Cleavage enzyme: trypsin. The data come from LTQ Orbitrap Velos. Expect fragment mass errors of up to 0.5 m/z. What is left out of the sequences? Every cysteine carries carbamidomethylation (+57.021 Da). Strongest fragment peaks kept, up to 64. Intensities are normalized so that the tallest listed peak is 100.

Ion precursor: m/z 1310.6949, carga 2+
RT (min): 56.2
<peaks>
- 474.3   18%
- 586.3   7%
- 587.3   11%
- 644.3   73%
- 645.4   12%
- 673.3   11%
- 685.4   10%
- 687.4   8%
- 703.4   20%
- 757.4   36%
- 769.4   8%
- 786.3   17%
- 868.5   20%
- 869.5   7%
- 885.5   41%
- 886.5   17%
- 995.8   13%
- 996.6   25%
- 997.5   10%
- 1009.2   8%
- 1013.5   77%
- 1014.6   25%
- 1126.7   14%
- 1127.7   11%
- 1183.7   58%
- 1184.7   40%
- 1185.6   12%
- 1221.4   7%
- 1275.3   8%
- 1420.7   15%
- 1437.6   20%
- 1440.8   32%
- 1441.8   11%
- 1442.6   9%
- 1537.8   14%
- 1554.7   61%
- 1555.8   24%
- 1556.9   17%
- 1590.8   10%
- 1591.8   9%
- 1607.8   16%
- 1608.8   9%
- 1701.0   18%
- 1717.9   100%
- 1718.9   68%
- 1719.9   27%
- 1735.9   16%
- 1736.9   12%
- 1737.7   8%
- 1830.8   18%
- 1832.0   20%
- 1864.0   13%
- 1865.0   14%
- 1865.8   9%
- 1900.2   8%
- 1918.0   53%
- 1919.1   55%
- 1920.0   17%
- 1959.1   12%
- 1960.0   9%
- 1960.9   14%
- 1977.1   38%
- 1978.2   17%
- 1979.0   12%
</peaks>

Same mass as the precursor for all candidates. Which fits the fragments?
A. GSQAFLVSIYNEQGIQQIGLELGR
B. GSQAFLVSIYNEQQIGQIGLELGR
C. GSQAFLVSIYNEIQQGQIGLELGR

A fits best. Matches among the b and y ions: 20 for A, 17 for B and 15 for C.

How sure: 0.99
Peak labels:
y15	1717.9
y9	1013.5
y6	644.3
y15 isotope	1718.9
y14	1554.7
y11	1183.7
y17 isotope	1919.1
y17	1918.0
y8	885.5
y11 isotope	1184.7
b18	1977.1
y7	757.4
y13	1440.8
y9 isotope	1014.6
y9-NH3	996.6
y14 isotope	1555.8
b13	1437.6
y8-NH3	868.5
b7	703.4
y16 isotope	1832.0
y16	1830.8
y4	474.3
b18 isotope	1978.2
b15	1607.8
b16	1735.9
b13-NH3	1420.7
y14-NH3	1537.8
b17 isotope	1865.0
y10	1126.7
b17	1864.0
b16 isotope	1736.9
y6 isotope	645.4
y13 isotope	1441.8
b6-NH3 or y5	587.3
y10 isotope	1127.7
b15-NH3	1590.8
y9-NH3 isotope	997.5
b7-H2O	685.4
b15 isotope	1608.8
b15-NH3 isotope	1591.8
y18 2+	1009.2
y8-NH3 isotope	869.5
b6-H2O	586.3